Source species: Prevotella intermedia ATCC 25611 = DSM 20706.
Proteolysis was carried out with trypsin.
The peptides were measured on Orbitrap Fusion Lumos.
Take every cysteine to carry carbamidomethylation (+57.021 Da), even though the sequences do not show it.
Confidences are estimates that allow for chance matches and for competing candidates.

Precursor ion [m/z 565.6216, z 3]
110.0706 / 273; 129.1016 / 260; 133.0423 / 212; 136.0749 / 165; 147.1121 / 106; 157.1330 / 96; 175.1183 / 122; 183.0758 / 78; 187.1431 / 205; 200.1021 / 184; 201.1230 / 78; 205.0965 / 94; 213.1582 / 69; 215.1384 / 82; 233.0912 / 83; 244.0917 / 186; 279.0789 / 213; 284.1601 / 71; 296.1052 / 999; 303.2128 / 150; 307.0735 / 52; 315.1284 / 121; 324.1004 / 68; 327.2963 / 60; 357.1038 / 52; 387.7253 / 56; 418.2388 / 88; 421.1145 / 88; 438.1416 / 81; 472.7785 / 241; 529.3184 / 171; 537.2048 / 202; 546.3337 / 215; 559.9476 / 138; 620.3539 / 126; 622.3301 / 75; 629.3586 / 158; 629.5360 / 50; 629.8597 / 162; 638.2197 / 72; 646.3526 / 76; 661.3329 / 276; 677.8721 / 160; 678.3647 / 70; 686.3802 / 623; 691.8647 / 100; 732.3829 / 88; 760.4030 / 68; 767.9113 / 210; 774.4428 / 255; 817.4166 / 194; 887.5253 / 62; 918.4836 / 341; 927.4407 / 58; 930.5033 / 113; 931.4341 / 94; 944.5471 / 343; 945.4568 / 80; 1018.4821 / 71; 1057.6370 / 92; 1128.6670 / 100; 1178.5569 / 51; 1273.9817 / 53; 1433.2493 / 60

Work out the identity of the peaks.
147.1121 y1 | 303.2128 y2 | 418.2388 y3 | 546.3337 y4 | 774.4428 y6 | 387.7253 y6 2+ | 887.5253 y7 | 944.5471 y8 | 472.7785 y8 2+ | 1057.6370 y9 | 529.3184 y9 2+ | 1128.6670 y10 | 629.3586 y11 2+ | 686.3802 y12 2+ | 767.9113 y13 2+ | 324.1004 b2 | 438.1416 b3 | 638.2197 b5 | 129.1016 y1-H2O | 620.3539 y11-H2O 2+ | 677.8721 y12-NH3 2+ | 421.1145 b3-NH3 | 133.0423 a1 | 296.1052 a2 | 559.9476 prec-NH3 3+ | 244.0917 int(NE) | 315.1284 int(NEA) | 136.0749 imm. Y | 629.8597 y11 2+ isotope

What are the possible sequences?
CYNEALGLLDKDRK - very strong, 99%

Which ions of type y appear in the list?
y1, y2, y3, y4, y6, y7, y8, y9, y10, y11, y12 and y13.

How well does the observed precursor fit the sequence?
The error is -1.6 ppm, given a calculated m/z of 565.6225.

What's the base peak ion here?
That peak, m/z 296.1052, is a2: the first 2 residues (CY), charge 1+, minus CO.

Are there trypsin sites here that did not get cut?
Count: 2. Location: after K11 and R13.